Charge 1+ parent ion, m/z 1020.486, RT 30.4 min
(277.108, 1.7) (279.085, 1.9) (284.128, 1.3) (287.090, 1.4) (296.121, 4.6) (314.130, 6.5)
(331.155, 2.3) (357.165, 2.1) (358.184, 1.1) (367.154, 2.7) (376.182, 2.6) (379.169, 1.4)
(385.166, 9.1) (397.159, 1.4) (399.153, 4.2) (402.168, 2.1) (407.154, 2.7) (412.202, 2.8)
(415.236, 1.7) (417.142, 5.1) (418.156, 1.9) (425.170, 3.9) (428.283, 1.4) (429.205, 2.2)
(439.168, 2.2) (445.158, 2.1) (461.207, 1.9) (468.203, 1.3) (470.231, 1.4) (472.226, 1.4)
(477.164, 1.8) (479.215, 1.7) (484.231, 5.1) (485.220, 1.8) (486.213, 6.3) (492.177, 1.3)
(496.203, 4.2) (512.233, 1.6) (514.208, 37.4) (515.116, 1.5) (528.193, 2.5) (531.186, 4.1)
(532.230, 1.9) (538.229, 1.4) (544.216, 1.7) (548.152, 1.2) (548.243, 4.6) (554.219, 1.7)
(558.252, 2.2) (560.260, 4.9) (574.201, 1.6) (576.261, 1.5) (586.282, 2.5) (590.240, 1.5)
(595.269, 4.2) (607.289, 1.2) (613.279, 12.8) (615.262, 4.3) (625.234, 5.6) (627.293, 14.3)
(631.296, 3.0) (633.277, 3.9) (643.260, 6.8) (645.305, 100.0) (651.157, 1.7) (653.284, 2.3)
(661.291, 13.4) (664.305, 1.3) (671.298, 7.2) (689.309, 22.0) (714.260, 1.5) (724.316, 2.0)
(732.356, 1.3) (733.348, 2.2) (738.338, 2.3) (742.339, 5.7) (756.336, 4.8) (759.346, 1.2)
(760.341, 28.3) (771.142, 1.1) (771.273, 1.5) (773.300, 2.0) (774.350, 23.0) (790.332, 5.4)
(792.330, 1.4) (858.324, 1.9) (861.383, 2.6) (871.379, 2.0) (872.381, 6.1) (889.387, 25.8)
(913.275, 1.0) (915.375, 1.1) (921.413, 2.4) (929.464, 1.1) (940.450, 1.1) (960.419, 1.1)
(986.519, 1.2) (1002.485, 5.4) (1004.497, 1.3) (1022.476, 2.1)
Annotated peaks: internal EPS-H2O = 296.121 | internal EPS = 314.130 | b3 = 376.182 | internal PSEA = 385.166 | internal PSEAE = 514.208 | y5 = 548.243 | b5 = 560.260 | y6-H2O = 627.293 | y6 = 645.305 | b6-H2O = 671.298 | b6 = 689.309 | a7 = 732.356 | b7-H2O = 742.339 | y7-H2O = 756.336 | b7 = 760.341 | y7 = 774.350 | a8 = 861.383 | b8-H2O = 871.379 | b8 = 889.387 | y8 = 921.413 | prec-H2O = 1002.485
Proposed peptide: VFEPSEAEI
Confidence in the match: 99%
Share of listed intensity explained: 61%
Bond coverage: 8 of 8
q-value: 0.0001
Neutral mass: 1019.479 Da

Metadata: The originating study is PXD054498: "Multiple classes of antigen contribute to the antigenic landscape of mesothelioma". Organism: Homo sapiens. Conditions of this sample: material: pleural effusion cells; clinical group: epithelioid malignant pleural mesothelioma; extract: HLA class I peptides (W6/32 immunoprecipitation). The peptides were not produced by a protease digestion step. Acquired on Bruker Daltonics timsTOF series.